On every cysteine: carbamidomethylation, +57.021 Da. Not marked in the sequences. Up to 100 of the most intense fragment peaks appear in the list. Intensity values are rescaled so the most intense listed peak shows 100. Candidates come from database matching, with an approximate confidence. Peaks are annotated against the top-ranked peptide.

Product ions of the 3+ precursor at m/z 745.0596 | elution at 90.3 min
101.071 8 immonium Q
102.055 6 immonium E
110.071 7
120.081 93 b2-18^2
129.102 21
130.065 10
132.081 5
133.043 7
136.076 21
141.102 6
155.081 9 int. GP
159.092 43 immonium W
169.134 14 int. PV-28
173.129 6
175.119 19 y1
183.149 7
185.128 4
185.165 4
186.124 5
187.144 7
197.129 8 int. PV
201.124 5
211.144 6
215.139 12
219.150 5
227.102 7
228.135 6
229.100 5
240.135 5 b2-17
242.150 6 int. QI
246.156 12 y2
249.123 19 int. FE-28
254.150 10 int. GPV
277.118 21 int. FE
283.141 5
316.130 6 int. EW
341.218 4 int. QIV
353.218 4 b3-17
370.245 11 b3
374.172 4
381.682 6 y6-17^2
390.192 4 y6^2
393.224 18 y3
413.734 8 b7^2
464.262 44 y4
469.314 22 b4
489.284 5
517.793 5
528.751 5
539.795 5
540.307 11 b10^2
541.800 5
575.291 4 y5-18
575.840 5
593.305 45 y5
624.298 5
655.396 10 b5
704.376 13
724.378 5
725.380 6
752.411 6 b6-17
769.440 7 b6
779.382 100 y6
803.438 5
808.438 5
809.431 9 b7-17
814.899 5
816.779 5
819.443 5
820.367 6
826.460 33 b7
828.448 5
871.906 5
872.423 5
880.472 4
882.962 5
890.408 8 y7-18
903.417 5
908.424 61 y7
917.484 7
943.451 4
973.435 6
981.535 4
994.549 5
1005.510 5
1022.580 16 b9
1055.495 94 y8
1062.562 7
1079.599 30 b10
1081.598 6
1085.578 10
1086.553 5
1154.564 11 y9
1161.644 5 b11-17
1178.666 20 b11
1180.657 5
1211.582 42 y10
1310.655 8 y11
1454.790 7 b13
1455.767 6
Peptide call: KQIVWNGPVGVFEWEAFAR 0.99
Modified residues: none; Chemical formula: C107H153N27O26; Monoisotopic mass: 2232.1480 Da; Explained intensity: 72%; Backbone bonds with an ion: 16 of 18; Taxon: Homo sapiens; Residues whose order the peaks leave open: K1-I3

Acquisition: The sample was sourced from Homo sapiens. Sample conditions: extract: whole proteome; method: triplex SILAC (light/medium/heavy), basic reversed-phase fractionation, Q Exactive; silac mix: light lenalidomide 1 uM, medium lenalidomide 10 uM, heavy DMSO; fraction: 04. These are HCD spectra.